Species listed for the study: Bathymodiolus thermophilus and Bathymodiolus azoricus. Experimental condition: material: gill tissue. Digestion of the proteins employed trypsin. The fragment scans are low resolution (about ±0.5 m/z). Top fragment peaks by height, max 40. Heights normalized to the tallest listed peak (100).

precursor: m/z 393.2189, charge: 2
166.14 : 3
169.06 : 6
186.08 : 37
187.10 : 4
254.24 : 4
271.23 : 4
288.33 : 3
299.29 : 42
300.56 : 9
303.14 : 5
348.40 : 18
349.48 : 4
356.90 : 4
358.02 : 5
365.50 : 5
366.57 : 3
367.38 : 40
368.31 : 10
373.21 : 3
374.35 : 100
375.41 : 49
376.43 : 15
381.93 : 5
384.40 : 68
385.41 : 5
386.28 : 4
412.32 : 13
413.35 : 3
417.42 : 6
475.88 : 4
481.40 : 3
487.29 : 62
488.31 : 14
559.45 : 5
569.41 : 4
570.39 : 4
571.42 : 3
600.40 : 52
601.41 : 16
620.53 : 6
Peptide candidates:
1. ANLIAHF | 0.99
PTMs: none
Elemental formula: C37H56N10O9
Calculated monoisotopic mass: 784.4232 Da
Mass error: +0.1 ppm
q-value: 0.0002
Observed mass: 784.423 Da
Peak identities: 374.35 [y3] | 384.40 [parent-H2O^2] | 487.29 [y4] | 600.40 [y5] | 299.29 [b3] | 186.08 [b2] | 601.41 [y5 isotope] | 488.31 [y4 isotope] | 412.32 [b4] | 300.56 [y5^2] | 169.06 [b2-NH3] | 620.53 [b6] | 303.14 [y2] | 271.23 [a3] | 166.14 [y1] | 413.35 [b4 isotope]